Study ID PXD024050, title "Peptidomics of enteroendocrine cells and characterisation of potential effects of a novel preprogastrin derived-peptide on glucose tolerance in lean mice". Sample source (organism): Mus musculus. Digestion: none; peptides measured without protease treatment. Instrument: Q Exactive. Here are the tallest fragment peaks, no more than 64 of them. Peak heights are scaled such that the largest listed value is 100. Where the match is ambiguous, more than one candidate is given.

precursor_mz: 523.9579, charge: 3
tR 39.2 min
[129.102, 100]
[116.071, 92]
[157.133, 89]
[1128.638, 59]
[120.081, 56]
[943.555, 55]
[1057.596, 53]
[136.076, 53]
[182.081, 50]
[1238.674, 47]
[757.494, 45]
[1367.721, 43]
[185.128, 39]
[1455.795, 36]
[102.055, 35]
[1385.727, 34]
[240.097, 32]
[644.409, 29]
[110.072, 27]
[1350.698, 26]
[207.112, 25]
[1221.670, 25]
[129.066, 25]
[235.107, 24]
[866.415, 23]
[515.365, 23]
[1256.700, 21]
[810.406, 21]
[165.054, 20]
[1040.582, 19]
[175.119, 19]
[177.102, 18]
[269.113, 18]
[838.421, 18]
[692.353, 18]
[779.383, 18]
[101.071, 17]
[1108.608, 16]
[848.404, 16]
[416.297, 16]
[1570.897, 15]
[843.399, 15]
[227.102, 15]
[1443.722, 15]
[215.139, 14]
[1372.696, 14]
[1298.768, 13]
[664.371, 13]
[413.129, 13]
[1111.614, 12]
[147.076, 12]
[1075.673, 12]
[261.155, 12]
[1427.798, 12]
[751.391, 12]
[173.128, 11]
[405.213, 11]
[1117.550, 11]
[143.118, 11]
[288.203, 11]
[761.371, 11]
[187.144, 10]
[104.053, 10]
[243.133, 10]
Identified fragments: 175.119 y1 | 288.203 y2 | 416.297 y3 | 515.365 y4 | 644.409 y5 | 757.494 y6 | 943.555 y8 | 1057.596 y9 | 1128.638 y10 | 1256.700 y11 | 1385.727 y12 | 185.128 b2 | 1111.614 y10-NH3 | 1238.674 y11-H2O | 1367.721 y12-H2O | 157.133 a2 | 101.071 Imm-Q | 102.055 Imm-E
What it could be:
* ALEQANGELEVKIR | 0.99
Modified residues: none
Molecular formula: C67H116N20O23
Mass error: -0.2 ppm
Backbone bonds with an ion: 11 of 13
Precursor neutral mass: 1568.852 Da
Residues whose order the peaks leave open: A1-L2, G7-E8